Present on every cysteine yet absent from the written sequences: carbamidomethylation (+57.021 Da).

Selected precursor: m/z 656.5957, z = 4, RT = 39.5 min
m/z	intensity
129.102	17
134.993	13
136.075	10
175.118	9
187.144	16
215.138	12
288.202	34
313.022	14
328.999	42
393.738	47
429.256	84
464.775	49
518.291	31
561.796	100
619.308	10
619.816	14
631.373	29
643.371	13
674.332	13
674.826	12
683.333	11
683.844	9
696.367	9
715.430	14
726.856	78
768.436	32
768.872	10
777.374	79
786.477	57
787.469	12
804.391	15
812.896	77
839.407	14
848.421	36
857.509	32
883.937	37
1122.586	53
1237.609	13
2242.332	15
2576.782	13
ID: TIKVTTAAAAAATSQDPEQHLTELR
Confidence: 99%
Elemental formula: C111H187N33O40
Protein: COP9 signalosome complex subunit 7a (COPS7A, Q9UBW8)
Protein positions: 219-243
Protein's organism: Homo sapiens
Observed mass: 2622.354 Da
Order taken from the database: T1-I2, K3-A7, P17-Q19, T22-E23
Identified fragments:
561.796  y9++
429.256  b9++
777.374  y13++
726.856  y12++
812.896  y14++
786.477  b8+
1122.586  y9+
464.775  b10++
393.738  b8++
883.937  y16++
848.421  y15++
288.202  y2+
857.509  b9+
768.436  y6+
518.291  y4+
631.373  y5+
187.144  a2+
804.391  y14-NH3++
715.430  b7+
839.407  y15-H2O++
674.332  y11-H2O++
1237.609  y10+
674.826  y11-NH3++
215.138  b2+
683.333  y11++
619.308  y10++
768.872  y13-NH3++
175.118  y1+

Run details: Species: Homo sapiens. The proteins were cleaved with trypsin. Tandem mass spectra were obtained by HCD.